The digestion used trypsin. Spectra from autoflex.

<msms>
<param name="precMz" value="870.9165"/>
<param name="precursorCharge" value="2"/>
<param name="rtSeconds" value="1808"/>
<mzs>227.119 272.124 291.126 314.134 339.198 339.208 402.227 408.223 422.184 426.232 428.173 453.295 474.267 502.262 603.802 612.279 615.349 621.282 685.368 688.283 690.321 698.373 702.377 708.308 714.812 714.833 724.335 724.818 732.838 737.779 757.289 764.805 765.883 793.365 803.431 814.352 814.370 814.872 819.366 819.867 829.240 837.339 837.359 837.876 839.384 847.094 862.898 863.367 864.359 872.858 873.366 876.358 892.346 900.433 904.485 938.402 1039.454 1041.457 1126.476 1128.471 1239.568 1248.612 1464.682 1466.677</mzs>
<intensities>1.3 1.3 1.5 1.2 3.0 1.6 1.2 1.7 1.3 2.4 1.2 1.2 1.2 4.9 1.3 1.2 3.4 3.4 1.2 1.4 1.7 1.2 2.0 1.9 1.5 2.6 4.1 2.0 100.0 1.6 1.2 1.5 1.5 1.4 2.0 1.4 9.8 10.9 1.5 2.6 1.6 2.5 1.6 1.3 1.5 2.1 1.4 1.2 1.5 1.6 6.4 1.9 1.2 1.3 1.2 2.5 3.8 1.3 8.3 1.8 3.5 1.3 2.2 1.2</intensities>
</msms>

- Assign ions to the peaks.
  422.184 [y3], 426.232 [int(PQLS)], 502.262 [b4], 615.349 [b5], 621.282 [y5], 685.368 [b6-NH3], 702.377 [b6], 708.308 [y6], 724.335 [y13-NH3++], 732.838 [y13++], 803.431 [b7], 814.370 [y14++], 814.872 [y14++ M+1], 837.359 [y7], 904.485 [b8], 938.402 [y8], 1039.454 [y9], 1126.476 [y10], 1239.568 [y11], 1248.612 [b11], 1464.682 [y13]

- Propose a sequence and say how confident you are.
  IYPQLSTTESQASC(+57.02)R (prob. 0.99)

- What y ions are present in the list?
  y3, y5, y6, y7, y8, y9, y10, y11, y13 and y14.